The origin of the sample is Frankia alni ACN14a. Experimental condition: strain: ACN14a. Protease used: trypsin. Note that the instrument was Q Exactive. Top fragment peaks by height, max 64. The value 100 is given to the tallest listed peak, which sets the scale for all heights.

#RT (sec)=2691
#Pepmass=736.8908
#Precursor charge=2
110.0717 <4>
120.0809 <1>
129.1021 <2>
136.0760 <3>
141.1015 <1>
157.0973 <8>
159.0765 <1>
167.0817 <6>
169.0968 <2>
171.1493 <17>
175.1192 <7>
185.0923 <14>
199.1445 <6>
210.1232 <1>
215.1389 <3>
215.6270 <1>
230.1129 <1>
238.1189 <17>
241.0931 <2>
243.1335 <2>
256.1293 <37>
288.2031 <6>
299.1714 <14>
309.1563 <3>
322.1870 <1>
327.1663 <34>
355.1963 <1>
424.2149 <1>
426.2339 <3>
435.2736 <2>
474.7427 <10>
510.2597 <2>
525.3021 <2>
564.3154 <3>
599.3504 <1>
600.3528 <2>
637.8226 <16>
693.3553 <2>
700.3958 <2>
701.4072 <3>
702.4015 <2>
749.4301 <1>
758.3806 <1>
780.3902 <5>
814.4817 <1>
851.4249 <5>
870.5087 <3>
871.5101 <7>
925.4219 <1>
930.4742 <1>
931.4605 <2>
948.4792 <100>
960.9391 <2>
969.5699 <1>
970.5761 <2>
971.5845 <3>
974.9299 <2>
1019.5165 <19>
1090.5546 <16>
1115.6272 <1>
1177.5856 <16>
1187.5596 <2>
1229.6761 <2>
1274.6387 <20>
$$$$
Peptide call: VVPSAAPASEELFR
Confidence in the match: 0.99
PTMs: none | Elemental formula: C66H105N17O21 | Calculated monoisotopic mass: 1471.7671 Da | Bond coverage: 12 of 13 | Termini: one end was not made by the enzyme | Order not shown by the fragments: none
Fragment assignments: 120.0809 (immonium F); 141.1015 (int. AP-28); 157.0973 (int. PS-28); 159.0765 (int. SA); 167.0817 (int. PS-18); 169.0968 (int. AP); 171.1493 (a2); 175.1192 (y1); 185.0923 (int. PS); 199.1445 (b2); 215.1389 (int. EL-28); 230.1129 (int. SAA); 238.1189 (int. PSA-18); 243.1335 (int. EL); 256.1293 (int. PSA); 322.1870 (y2); 327.1663 (int. PSAA); 355.1963 (int. VPSA); 435.2736 (y3); 474.7427 (y8(2+)); 510.2597 (y9(2+)); 525.3021 (b6); 564.3154 (y4); 637.8226 (y12(2+)); 693.3553 (y5); 780.3902 (y6); 851.4249 (y7); 930.4742 (y8-18); 931.4605 (y8-17); 948.4792 (y8); 1019.5165 (y9); 1090.5546 (y10); 1177.5856 (y11); 1274.6387 (y12)